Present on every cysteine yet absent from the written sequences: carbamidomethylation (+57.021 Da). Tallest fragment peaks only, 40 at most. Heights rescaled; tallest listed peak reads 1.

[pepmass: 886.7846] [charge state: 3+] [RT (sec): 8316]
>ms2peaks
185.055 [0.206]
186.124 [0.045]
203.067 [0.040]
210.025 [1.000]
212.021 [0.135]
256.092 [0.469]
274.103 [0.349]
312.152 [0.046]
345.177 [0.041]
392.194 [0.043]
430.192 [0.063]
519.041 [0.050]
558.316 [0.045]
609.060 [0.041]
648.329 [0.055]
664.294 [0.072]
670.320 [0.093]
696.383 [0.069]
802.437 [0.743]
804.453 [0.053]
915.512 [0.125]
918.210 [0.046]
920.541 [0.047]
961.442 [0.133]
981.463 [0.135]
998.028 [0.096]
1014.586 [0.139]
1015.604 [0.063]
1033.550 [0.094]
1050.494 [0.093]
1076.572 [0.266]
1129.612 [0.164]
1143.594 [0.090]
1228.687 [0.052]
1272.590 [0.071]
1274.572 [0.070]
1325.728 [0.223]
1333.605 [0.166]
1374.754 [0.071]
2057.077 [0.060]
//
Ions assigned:
y4	558.32
y6	802.44
y7	915.51
y8	1014.59
y9	1129.61
y10	1228.69
y11	1325.73
y18^2	998.03
y19^2	1033.55
y21^2	1143.59
b2	203.07
b3	274.10
b5	430.19
b7	664.29
b14	1333.61
b2-18	185.06
b3-18	256.09
int(PFF)	392.19
Likeliest peptide: DSAVGYAPPLGPADPVDVIPFFVHR with a sodium ion in place of a proton (+21.982 Da) (unlocalised)
Confidence: 0.90
Source protein: Uncharacterized protein (LtaPh_0805500, A0A640KEM1)
Location: 174-198
Measured neutral mass: 2657.332 Da

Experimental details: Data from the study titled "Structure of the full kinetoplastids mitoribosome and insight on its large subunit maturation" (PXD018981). The study's record names Leishmania tarentolae and Trypanosoma cruzi cruzi. The peptides come from proteins digested with trypsin. The instrument in this experiment was Q Exactive; ions were fragmented by HCD.